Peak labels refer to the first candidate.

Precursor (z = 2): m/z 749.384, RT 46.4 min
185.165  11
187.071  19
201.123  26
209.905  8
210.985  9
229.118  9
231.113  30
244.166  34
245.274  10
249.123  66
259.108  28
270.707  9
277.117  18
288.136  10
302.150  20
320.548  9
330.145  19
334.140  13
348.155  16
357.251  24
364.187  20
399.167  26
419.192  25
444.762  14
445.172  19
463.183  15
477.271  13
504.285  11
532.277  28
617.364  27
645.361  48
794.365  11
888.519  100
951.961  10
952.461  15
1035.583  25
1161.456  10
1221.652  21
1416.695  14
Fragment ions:
internal AD	187.071
y2	244.166
a2	249.123
b2-H2O	259.108
b2	277.117
b3-H2O	330.145
internal FAD	334.140
b3	348.155
y3	357.251
internal P(+15.99)AYA	419.192
y8++	444.762
b4-H2O	445.172
b4	463.183
internal P(+15.99)AYAI	532.277
internal P(+15.99)AYAIL	645.361
y8	888.519
y9	1035.583
y11	1221.652
Ranked matches:
1. EFADFP(+15.99)AYAILPK 0.70
2. other 0.30
Precursor neutral mass: 1496.753 Da

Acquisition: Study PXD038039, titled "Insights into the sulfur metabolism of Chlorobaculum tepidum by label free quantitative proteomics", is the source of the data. Species sampled: Chlorobaculum tepidum TLS. The sample: material: extracellular sulfur globules; time: 40 hours post incubation. The digest was prepared with trypsin. Fragmentation mode: HCD.